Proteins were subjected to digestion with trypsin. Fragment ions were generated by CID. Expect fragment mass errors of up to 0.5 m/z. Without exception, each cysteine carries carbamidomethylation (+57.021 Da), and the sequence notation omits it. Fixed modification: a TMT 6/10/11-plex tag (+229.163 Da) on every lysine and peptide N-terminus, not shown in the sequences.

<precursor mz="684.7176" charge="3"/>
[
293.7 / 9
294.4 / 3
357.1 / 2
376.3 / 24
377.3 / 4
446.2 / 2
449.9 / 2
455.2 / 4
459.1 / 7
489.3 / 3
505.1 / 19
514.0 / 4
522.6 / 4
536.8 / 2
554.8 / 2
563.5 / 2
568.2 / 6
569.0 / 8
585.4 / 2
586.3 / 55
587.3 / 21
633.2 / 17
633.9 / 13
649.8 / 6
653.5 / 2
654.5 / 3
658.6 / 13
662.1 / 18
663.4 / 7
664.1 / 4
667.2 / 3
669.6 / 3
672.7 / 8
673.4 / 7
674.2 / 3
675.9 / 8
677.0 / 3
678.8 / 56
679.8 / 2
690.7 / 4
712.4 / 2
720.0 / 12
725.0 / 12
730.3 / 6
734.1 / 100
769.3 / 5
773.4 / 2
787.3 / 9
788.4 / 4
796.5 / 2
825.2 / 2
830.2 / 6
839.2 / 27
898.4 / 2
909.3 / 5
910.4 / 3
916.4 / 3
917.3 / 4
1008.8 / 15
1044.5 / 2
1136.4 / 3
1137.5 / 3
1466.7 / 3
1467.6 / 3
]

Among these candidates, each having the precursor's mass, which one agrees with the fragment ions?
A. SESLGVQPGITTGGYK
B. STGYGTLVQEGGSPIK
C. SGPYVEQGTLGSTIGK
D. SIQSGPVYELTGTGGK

Option B, STGYGTLVQEGGSPIK.

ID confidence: 99%
Labelled peaks:
- 734.1: b13(2+)
- 678.8: precursor-18(3+)
- 586.3: y3
- 839.2: b15(2+)
- 376.3: y1
- 587.3: y3 iso1
- 505.1: b8(2+)
- 662.1: b11(2+)
- 633.2: b10(2+)
- 725.0: b13-18(2+)
- 787.3: y6
- 293.7: y3(2+)
- 673.4: y4
- 730.3: y5
- 909.3: b7
- 769.3: y6-18
- 788.4: y6 iso1
- 377.3: y1 iso1
- 674.2: y4 iso1
- 489.3: y2
- 916.4: y7
- 1467.6: b13 iso1
- 1466.7: b13
- 1136.4: b9
- 910.4: b7 iso1
- 773.4: b14-18(2+)
- 796.5: b6
- 1044.5: y8
- 712.4: y5-18